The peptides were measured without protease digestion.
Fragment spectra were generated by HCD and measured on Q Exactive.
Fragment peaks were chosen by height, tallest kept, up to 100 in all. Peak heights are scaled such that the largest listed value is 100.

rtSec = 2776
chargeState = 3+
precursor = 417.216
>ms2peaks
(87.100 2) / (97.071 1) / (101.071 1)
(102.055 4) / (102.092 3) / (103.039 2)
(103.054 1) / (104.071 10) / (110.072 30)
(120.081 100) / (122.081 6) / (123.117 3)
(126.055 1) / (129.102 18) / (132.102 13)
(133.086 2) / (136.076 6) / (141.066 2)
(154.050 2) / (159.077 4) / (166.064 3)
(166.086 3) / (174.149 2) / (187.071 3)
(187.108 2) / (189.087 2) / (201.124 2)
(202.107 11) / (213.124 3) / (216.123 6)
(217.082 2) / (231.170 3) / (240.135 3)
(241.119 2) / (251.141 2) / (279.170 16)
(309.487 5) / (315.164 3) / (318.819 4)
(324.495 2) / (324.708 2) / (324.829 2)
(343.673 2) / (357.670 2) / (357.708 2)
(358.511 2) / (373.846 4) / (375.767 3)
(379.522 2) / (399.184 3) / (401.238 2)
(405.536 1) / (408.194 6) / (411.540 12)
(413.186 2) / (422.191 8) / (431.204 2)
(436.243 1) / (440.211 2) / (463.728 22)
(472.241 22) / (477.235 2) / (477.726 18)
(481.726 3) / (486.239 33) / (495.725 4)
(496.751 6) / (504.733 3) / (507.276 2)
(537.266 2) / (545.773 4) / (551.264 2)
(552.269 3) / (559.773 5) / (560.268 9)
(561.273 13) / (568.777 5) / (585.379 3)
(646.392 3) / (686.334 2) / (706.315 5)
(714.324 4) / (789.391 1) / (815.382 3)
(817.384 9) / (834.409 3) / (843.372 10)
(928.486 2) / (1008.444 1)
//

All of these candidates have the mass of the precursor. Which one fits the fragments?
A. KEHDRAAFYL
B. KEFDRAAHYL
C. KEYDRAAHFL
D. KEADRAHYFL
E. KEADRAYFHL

Result: C, KEYDRAAHFL. Counting the matched b and y ions gives 4 for A, 4 for B, 8 for C, 6 for D and 5 for E.

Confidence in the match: secure, 99%
Labelled peaks:
  132.10 y1 +L
  279.17 y2 +F
  357.71 y6++
  496.75 y8++ +YD
  561.27 y9++ +E
  834.41 b7
  486.24 b8++ +H
  559.77 b9++ +F
  552.27 y9-H2O++
  240.14 b2-H2O
  241.12 b2-NH3
  817.38 b7-NH3
  477.24 b8-H2O++
  477.73 b8-NH3++
  551.26 b9-NH3++
  411.54 precursor-NH3+++
  436.24 internal-RAAH
  102.06 Imm-E
  110.07 Imm-H
  120.08 Imm-F
  136.08 Imm-Y